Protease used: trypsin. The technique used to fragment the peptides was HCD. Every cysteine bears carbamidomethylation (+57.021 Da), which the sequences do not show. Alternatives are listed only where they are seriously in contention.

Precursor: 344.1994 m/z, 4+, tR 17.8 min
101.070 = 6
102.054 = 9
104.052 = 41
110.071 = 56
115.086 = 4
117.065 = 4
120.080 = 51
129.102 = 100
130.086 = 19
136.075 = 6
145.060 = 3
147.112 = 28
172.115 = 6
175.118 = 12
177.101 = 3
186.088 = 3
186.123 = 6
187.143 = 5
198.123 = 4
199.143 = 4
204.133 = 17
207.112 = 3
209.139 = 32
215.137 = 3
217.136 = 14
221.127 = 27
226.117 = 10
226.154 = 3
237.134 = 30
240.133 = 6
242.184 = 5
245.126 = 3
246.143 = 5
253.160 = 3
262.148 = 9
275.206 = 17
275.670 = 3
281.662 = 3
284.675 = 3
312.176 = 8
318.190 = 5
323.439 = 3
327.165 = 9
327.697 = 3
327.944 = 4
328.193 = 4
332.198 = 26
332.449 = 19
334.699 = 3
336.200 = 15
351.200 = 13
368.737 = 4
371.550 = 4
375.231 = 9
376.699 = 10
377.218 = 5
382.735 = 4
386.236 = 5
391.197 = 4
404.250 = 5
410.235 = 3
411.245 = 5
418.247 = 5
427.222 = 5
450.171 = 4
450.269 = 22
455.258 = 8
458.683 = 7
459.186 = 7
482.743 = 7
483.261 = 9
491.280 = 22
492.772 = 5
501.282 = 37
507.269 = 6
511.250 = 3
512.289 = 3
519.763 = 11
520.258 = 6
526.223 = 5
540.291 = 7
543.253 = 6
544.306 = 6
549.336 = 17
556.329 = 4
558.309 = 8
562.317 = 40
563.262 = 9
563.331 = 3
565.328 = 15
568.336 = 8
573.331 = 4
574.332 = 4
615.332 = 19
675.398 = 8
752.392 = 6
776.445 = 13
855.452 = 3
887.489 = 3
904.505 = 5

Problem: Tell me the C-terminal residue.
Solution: Lysine (K).

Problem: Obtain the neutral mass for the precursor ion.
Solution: Neutral mass = 4 × (m/z − 1.00728) = 1372.768 Da.

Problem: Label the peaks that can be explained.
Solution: 147.112: y1 | 275.206: y2 | 404.250: y3 | 491.280: y4 | 246.143: y4(2+) | 562.317: y5 | 281.662: y5(2+) | 675.398: y6 | 776.445: y7 | 904.505: y8 | 501.282: y9(2+) | 565.328: y10(2+) | 377.218: y10(3+) | 129.102: y1-18 | 130.086: y1-17 | 386.236: y3-18 | 544.306: y5-18 | 492.772: y9-17(2+) | 556.329: y10-18(2+) | 217.136: a2 | 327.165: int. PQT | 455.258: int. KPQT | 101.070: Q immonium | 102.054: E immonium | 104.052: M immonium

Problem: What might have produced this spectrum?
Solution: MIKPQTLASEKK
Certainty: 0.99
Alternative assignments: n/a